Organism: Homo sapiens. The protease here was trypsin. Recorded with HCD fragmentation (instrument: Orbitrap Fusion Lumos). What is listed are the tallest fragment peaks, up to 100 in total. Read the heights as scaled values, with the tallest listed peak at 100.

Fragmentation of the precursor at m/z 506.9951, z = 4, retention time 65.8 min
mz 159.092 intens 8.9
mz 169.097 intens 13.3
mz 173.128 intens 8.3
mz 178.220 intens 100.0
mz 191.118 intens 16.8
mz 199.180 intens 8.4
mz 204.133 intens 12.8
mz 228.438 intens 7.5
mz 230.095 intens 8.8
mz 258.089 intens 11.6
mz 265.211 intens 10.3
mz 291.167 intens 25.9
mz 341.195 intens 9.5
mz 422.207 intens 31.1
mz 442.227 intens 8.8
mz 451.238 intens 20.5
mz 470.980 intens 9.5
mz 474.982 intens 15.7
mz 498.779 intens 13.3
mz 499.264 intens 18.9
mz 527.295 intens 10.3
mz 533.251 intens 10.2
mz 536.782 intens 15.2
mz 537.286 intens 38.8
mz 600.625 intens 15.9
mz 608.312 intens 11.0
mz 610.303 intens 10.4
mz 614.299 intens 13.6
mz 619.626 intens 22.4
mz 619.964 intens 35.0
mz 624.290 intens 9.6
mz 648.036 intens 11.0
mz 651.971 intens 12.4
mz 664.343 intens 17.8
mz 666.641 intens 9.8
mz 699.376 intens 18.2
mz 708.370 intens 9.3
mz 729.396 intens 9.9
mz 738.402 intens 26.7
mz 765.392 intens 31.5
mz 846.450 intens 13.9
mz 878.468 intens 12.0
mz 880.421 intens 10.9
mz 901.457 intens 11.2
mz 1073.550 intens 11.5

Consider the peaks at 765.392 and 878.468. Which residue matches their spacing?
Subtraction gives 113.076, which matches the residue mass of leucine or isoleucine (L/I) (113.084).

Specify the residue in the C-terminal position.
K, lysine.

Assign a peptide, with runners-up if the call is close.
APPC(cam)EYKDWLTK(gg)MSGK
Assignment confidence: very high
Not ruled out: none

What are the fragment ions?
204.133 [y2]; 291.167 [y3]; 422.207 [y4]; 664.343 [y5]; 765.392 [y6]; 878.468 [y7]; 619.626 [y14^3+]; 651.971 [y15^3+]; 169.097 [b2]; 159.092 [immonium W]; 619.964 [y14^3+ isotope]